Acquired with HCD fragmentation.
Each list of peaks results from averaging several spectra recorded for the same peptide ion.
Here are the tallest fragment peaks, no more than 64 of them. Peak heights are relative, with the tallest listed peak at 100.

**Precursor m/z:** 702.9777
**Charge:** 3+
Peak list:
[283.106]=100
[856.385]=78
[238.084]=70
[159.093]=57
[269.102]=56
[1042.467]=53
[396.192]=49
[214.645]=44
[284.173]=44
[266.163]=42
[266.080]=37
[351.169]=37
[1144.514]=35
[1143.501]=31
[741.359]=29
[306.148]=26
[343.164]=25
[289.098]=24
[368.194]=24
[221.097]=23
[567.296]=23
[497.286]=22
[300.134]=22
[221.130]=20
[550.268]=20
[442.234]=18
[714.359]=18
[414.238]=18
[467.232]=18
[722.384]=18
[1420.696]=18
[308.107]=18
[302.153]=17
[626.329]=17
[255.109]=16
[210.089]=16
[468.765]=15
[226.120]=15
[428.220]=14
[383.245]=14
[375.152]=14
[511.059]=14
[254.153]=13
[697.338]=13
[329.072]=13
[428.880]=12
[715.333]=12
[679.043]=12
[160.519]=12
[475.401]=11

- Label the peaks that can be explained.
  y7 = 856.385, W immonium = 159.093, y8 = 1042.467, y2 = 284.173, y2-H2O = 266.163, y6 = 741.359, internal ENV = 343.164, y4 = 497.286, y5 = 626.329, y3 = 383.245

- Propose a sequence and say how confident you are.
  1. QNLATFC(+58.01)QTWDDENVHK: very high, 99%